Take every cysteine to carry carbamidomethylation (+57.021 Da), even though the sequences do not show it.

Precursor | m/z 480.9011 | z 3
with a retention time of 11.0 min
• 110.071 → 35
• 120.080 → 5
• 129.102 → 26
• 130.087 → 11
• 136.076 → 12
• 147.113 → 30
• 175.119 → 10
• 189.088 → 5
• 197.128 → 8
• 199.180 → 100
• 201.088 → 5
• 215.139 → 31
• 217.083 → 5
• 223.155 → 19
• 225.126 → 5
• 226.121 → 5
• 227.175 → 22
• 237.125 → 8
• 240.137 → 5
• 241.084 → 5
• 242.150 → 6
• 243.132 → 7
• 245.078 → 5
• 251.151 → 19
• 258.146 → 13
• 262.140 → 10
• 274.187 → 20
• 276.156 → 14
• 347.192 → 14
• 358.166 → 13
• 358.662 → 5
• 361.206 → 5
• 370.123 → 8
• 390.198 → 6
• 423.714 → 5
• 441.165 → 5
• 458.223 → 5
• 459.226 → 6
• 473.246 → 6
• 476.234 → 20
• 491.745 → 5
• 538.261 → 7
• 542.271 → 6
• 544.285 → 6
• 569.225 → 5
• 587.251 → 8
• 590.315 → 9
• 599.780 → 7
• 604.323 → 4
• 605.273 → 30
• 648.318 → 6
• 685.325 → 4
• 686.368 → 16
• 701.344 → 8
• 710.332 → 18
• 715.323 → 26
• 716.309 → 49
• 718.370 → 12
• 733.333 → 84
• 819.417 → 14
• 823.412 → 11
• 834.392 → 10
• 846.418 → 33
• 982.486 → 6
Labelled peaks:
* 129.102 = y1-H2O
* 130.087 = y1-NH3
* 136.076 = immonium Y
* 147.113 = y1
* 215.139 = a2
* 225.126 = b2-H2O
* 243.132 = b2
* 262.140 = y2
* 358.166 = b3
* 361.206 = y3
* 458.223 = y4-H2O
* 476.234 = y4
* 491.745 = y8++
* 542.271 = y9++
* 599.780 = y10++
* 604.323 = y5
* 701.344 = y6-NH3
* 718.370 = y6
* 819.417 = y7
* 982.486 = y8
Candidate sequences:
  LEDTYTNKDVDK - 0.99
Modifications: none; Monoisotopic mass: 1439.6780 Da; Precursor mass error: +2.4 ppm; Bonds covered: 10 of 11; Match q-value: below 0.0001; From protein: Hydroxymethylglutaryl-CoA synthase, mitochondrial (HMGCS2, Q2KIE6); Organism: Bos taurus
Probably co-isolated: HLTGEFEK (2+, m/z 480.74): b2 251.151, y2 276.156, b5 538.261, b6 685.325, y6 710.332, y7 823.412

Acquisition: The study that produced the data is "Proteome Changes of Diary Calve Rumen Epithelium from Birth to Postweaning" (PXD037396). The sample under study is from Bos taurus. The sample: strain: Holstein; material: rumen epithelium. The sample was digested using trypsin. Instrument: Q Exactive HF (fragmentation by HCD).